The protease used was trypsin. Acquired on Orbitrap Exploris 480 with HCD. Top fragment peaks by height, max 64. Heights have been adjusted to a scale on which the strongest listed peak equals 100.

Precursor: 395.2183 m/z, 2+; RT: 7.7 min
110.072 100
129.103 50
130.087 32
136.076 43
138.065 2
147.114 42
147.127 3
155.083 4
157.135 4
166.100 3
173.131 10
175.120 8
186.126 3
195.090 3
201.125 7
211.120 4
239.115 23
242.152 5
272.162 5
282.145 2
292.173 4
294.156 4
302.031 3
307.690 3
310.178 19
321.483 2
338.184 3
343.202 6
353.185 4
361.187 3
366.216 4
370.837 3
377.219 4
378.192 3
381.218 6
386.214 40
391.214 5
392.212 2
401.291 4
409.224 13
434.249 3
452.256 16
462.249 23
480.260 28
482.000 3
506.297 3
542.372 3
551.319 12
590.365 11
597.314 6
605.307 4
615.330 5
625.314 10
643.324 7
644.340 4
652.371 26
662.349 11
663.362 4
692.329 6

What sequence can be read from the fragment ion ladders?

The precursor appears at m/z 395.2183 with charge 2+; its neutral mass is 788.422 Da.

y ions in order from the C-terminus, measured from water plus a proton (19.018):
y1 147.114: +128.096 = K
y2 310.178: +163.064 = Y
y3 381.218: +71.040 = A
y4 452.256: +71.038 = A
y5 551.319: +99.063 = V
y6 652.371: +101.052 = T
Difference between MH+ and the last y ion: 137.06 = H

b fragments, read from the N-terminus, starting with one proton (1.007):
b2 239.115: +238.108 = a gap, perhaps H + T
b3 338.184: +99.069 = V
b4 409.224: +71.040 = A
b5 480.260: +71.036 = A
b6 643.324: +163.064 = Y
Interval from the last b ion to the full peptide (MH+ less H2O): 128.09 = K

For the matched peptide, HTVAAYK, the calculated mass is 788.418 Da.

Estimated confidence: 0.99
Annotated peaks:
- imm(H), 110.072
- y1-H2O, 129.103
- y1-NH3, 130.087
- imm(Y), 136.076
- y1, 147.114
- int(TV-CO), 173.131
- int(TV), 201.125
- a2, 211.120
- b2, 239.115
- int(VAA), 242.152
- int(TVA), 272.162
- y2, 310.178
- b3, 338.184
- int(TVAA), 343.202
- y3, 381.218
- precursor-H2O²⁺, 386.214
- b4-H2O, 391.214
- b4, 409.224
- y4, 452.256
- b5-H2O, 462.249
- b5, 480.260
- y5, 551.319
- a6, 615.330
- b6-H2O, 625.314
- b6, 643.324
- y6, 652.371